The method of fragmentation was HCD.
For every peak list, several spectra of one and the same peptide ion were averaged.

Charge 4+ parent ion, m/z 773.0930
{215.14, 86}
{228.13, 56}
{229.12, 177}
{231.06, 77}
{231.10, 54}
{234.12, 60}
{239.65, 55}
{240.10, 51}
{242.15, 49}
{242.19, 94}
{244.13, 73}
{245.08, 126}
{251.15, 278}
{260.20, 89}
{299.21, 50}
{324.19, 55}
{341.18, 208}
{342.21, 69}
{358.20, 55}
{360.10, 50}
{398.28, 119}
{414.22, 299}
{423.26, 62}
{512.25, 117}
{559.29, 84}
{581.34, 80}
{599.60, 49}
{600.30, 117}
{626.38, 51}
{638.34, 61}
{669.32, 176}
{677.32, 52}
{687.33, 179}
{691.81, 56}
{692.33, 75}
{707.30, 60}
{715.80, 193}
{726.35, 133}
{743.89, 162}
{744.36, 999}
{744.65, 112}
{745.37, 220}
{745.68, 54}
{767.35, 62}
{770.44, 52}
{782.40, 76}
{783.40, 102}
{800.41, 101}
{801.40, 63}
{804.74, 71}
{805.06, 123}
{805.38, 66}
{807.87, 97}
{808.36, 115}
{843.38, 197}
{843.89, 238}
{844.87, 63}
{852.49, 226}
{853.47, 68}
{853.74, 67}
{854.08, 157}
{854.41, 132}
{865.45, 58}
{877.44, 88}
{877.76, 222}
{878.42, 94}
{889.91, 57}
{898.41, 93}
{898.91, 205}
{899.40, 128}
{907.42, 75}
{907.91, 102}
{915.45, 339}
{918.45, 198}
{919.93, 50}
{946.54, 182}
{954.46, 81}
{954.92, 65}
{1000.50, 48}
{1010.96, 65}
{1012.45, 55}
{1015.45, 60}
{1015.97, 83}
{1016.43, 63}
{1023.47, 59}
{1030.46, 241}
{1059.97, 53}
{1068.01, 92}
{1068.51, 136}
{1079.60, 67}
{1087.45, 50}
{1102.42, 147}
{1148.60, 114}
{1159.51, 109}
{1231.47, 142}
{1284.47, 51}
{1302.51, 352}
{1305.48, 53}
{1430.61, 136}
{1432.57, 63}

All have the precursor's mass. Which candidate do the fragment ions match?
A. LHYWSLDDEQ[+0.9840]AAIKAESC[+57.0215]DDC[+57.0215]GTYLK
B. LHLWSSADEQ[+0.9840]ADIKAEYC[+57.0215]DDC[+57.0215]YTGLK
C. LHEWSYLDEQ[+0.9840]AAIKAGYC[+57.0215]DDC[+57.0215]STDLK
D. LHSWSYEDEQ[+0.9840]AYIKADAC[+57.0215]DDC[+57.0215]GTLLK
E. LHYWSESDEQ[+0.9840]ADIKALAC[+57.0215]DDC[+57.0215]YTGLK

LHYWSLDDEQ[+0.9840]AAIKAESC[+57.0215]DDC[+57.0215]GTYLK, listed as A. The b and y ions that match come to 13 for A, 5 for B, 6 for C, 3 for D and 8 for E.

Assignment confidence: 99%
Peak annotations:
242.19 y2-H2O
251.15 b2
260.20 y2
360.10 DDE internal
414.22 b3
423.26 y3
581.34 y5
600.30 b4
669.32 b5-H2O
687.33 b5
707.30 b12-NH3++
782.40 b6-H2O
800.41 b6
915.45 b7
1012.45 b8-H2O
1030.46 b8
1059.97 b18++
1159.51 b9
1430.61 b12